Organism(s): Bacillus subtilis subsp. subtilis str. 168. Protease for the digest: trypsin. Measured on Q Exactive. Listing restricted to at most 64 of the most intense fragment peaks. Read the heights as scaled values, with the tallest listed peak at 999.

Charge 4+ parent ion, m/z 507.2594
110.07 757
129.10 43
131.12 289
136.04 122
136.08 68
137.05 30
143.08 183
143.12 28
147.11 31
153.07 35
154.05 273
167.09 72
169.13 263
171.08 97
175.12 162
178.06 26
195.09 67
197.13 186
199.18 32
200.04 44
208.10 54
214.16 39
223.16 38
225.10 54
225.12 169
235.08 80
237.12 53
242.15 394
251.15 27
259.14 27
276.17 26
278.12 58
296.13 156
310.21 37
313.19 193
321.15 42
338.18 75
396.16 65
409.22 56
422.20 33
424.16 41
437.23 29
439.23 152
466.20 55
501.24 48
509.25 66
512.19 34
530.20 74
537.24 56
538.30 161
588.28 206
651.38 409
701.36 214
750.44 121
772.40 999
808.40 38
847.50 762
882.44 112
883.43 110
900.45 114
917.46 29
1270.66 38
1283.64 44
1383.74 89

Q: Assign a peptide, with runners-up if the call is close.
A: SM[Oxidation]ASHILNDGHPVLVYTR
Certainty: 99%

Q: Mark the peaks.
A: 110.07 immonium H, 136.08 immonium Y, 171.08 b2-64, 175.12 y1, 235.08 b2, 259.14 y2-17, 276.17 y2, 278.12 ASH-18 internal, 296.13 ASH internal, 310.21 PVL internal, 338.18 SHI internal, 409.22 ASHI internal, 422.20 y3-17, 424.16 NDGH internal, 439.23 y3, 466.20 b5-64, 512.19 b5-18, 530.20 b5, 538.30 y4, 651.38 y5, 847.50 y7, 917.46 b17-18^2, 1270.66 y11, 1383.74 y12

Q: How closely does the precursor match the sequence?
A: Referenced to the computed m/z of 507.2598, the error is -0.8 ppm.